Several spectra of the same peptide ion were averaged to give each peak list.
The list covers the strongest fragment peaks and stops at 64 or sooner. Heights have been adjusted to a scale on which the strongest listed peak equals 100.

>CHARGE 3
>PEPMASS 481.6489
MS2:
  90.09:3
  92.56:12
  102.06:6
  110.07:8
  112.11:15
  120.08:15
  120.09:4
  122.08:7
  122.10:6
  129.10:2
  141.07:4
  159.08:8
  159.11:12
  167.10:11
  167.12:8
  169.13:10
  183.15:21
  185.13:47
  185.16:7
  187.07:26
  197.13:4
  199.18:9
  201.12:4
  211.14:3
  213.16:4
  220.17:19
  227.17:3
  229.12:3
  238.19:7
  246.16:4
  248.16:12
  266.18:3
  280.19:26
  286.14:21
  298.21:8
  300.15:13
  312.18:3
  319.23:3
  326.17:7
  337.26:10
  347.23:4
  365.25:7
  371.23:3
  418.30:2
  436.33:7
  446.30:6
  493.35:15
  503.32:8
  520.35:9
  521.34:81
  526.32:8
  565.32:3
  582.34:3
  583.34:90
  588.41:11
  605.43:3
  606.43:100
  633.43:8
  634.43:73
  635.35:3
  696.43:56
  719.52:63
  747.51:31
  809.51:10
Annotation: y1 +R[+10.0083] at 185.13; y2 +I at 298.21; y4 +EV at 526.32; y5 +G at 583.34; y6 +L at 696.43; y7 +L at 809.51; b2 +R[+10.0083]V at 266.18; b3 +V at 365.25; b5 +VG at 521.34; b6 +L at 634.43; b7 +L at 747.51; y1-H2O at 167.12; a2 at 238.19; a3 at 337.26; a5 at 493.35; a6 at 606.43; a7 at 719.52; internal-GE-CO at 159.08; internal-VI-CO at 185.16; internal-GE at 187.07; internal-LL-CO at 199.18; internal-EV-CO at 201.12; internal-VI at 213.16; internal-LL at 227.17; internal-EV at 229.12; internal-GEV at 286.14; internal-LGE at 300.15; E immonium at 102.06
Peptide: R[+10.0083]VVVGLLLGEVIR[+10.0083], very high, 99%
Monoisotopic mass: 1441.9248 Da | Intensity explained: 72% | Cleavages seen: 9 of 12 | Taxon: Escherichia coli

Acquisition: Organism: Escherichia coli. Tandem mass spectra were obtained by HCD.